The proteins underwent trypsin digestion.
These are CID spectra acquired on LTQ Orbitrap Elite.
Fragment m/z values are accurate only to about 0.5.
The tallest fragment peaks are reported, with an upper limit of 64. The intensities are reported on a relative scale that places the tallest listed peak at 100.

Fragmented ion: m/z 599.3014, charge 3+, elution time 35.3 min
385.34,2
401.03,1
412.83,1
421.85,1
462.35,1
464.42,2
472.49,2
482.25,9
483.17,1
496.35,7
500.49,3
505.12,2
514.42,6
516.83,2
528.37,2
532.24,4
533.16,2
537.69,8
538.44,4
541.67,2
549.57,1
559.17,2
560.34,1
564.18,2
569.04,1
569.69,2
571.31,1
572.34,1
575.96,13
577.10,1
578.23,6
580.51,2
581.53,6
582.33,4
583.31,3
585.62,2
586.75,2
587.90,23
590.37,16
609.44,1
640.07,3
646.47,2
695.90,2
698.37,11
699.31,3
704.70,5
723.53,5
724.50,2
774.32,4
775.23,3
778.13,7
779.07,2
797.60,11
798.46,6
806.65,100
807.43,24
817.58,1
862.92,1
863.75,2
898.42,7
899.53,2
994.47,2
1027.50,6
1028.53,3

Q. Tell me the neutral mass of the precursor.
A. (m/z − 1.00728) × 3 = 1794.882 Da.

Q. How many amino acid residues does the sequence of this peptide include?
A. 16 amino acid residues.

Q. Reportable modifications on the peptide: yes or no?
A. Yes, list oxidation on M4.

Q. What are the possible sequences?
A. ALGM[+15.9949]EKPSNENISYVK
ID confidence: 99%
Close rivals: -

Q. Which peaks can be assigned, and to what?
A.
806.65  y14(2+)
575.96  y10(2+) or y15(3+)
797.60  y14-H2O(2+)
496.35  y4
778.13  y13(2+)
723.53  y6
640.07  y11(2+)
724.50  y6 M+1

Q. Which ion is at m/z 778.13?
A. At m/z 778.13: y13(2+), corresponding to the last 13 residues (MEKPSNENISYVK), charge 2+.

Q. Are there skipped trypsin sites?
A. Count: 0.